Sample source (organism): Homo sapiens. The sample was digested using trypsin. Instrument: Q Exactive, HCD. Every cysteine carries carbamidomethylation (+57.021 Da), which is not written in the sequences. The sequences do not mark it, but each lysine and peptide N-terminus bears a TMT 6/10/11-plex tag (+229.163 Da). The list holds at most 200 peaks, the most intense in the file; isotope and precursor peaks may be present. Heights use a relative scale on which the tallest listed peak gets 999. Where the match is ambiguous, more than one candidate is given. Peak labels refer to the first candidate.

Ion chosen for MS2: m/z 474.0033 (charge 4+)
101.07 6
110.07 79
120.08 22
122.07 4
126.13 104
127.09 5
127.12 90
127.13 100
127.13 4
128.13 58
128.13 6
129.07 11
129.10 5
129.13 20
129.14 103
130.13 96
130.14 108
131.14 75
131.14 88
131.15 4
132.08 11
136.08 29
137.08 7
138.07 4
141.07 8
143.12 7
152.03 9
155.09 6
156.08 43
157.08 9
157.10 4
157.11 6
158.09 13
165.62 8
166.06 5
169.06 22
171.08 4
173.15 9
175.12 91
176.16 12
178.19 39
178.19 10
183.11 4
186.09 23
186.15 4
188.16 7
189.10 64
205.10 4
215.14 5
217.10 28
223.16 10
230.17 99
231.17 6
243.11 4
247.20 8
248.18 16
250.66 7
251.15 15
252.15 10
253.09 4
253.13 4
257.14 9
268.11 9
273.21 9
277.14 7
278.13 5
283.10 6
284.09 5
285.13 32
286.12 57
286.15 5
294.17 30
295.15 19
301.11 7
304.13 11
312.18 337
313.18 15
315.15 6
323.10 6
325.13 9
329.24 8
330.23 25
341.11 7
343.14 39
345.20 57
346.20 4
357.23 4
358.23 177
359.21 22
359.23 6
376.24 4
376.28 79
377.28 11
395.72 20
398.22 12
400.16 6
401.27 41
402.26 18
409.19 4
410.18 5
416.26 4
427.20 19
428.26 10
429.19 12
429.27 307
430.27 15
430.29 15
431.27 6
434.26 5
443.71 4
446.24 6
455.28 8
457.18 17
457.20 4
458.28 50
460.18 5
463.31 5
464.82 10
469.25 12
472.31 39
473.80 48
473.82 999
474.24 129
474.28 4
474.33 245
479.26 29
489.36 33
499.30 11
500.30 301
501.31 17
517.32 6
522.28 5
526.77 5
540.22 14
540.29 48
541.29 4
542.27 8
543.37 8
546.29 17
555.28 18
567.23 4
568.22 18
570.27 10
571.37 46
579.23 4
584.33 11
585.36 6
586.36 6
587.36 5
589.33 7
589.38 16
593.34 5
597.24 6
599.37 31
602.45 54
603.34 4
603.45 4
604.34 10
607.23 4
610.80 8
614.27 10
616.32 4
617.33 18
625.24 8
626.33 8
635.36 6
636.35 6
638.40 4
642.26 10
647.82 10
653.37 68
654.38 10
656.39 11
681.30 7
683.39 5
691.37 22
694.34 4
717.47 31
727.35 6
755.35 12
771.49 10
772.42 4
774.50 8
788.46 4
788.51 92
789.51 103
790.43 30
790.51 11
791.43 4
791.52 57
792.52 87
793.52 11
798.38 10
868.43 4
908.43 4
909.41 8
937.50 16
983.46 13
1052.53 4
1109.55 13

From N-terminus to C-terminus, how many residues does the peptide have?
A total of 15 residues.

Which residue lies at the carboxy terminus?
R, arginine.

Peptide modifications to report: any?
No, none.

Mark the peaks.
175.12 = y1 +R; 312.18 = y2 +H; 427.20 = y3 +D; 540.29 = y4 +L; 653.37 = y5 +L; 790.43 = y6 +H; 395.72 = y6^2; 937.50 = y7 +F; 469.25 = y7^2; 1052.53 = y8 +D; 526.77 = y8^2; 1109.55 = y9 +G; 555.28 = y9^2; 647.82 = y11^2 +GQ; 358.23 = b1 +Q; 429.27 = b2 +A; 500.30 = b3 +A; 599.37 = b4 +V; 656.39 = b5 +G; 157.11 = y1-H2O; 158.09 = y1-NH3; 294.17 = y2-H2O; 295.15 = y2-NH3; 409.19 = y3-H2O; 410.18 = y3-NH3; 522.28 = y4-H2O; 635.36 = y5-H2O; 636.35 = y5-NH3; 772.42 = y6-H2O; 610.80 = y10-NH3^2; 330.23 = a1; 401.27 = a2; 472.31 = a3; 129.10 = int. VG-CO; 157.10 = int. VG; 186.09 = int. GQ; 223.16 = int. HL-CO; 243.11 = int. GQG; 251.15 = int. HL; 253.09 = int. DH; 257.14 = int. FH-CO; 285.13 = int. FH; 301.11 = int. QGD; 398.22 = int. FHL; 400.16 = int. DFH; 457.18 = int. GDFH; 479.26 = int. HLLD; 101.07 = imm. Q; 110.07 = imm. H; 120.08 = imm. F; 230.17 = whole tag; 126.13 = tag reporter; 127.12 = tag reporter; 127.13 = tag reporter; 127.13 = tag reporter; 128.13 = tag reporter; 128.13 = tag reporter; 129.13 = tag reporter; 129.14 = tag reporter; 130.13 = tag reporter; 130.14 = tag reporter; 131.14 = tag reporter; 131.14 = tag reporter; 131.15 = tag reporter; 231.17 = whole tag+i; 313.18 = y2+i; 359.23 = b1+i; 430.27 = b2+i; 431.27 = b2+2i; 501.31 = b3+i; 541.29 = y4+i; 654.38 = y5+i; 791.43 = y6+i

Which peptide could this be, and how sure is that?
QAAVGQGDFHLLDHR
Confidence: 99%